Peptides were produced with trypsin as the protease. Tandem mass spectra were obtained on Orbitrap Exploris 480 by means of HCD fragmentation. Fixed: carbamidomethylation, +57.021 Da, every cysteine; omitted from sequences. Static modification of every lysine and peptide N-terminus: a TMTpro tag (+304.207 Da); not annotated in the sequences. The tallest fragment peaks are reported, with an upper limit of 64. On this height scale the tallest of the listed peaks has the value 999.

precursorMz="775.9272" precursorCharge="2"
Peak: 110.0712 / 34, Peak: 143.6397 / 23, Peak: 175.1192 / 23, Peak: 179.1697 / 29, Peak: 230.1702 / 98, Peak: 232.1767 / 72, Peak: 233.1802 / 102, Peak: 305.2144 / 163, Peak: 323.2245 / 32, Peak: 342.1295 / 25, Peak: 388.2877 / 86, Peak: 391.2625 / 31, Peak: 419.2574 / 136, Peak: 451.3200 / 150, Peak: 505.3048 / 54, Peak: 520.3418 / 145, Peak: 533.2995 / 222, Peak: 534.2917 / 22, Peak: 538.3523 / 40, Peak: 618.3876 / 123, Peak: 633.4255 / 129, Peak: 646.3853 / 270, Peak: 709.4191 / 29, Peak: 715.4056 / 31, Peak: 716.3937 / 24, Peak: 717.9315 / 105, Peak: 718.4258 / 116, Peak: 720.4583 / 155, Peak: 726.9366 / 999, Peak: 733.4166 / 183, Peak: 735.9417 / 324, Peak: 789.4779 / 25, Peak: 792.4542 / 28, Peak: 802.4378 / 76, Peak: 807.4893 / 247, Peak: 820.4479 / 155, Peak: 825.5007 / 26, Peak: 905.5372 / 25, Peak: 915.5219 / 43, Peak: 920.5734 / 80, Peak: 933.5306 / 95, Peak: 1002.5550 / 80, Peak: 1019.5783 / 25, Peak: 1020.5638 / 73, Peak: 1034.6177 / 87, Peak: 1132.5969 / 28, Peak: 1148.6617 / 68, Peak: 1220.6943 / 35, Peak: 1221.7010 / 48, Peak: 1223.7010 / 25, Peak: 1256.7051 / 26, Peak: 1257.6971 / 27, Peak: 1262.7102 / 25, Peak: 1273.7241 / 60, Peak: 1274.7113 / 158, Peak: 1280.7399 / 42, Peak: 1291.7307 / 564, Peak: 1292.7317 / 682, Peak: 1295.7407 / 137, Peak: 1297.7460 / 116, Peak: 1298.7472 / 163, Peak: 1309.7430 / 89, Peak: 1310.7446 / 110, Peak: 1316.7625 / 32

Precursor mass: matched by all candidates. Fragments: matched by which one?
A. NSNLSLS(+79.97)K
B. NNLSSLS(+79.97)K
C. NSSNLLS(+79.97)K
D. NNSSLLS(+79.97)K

The answer is B. The b and y ions that match come to 6 for A, 8 for B, 5 for C and 6 for D.

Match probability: 0.99
Peak annotations: 451.32 (y(1)), 1132.60 (y(7)), 419.26 (b(1)), 533.30 (b(2)), 646.39 (b(3)), 733.42 (b(4)), 820.45 (b(5)), 933.53 (b(6)), 520.34 (y(2)-H3PO4), 633.43 (y(3)-H3PO4), 720.46 (y(4)-H3PO4), 807.49 (y(5)-H3PO4), 920.57 (y(6)-H3PO4), 1034.62 (y(7)-H3PO4), 715.41 (b(4)-H2O), 716.39 (b(4)-NH3), 802.44 (b(5)-H2O), 915.52 (b(6)-H2O), 1002.56 (b(7)-H3PO4), 391.26 (a(1)), 505.30 (a(2)), 618.39 (a(3)), 792.45 (a(5)), 905.54 (a(6)), 726.94 (precursor-H3PO4²⁺), 305.21 (cleaved tag)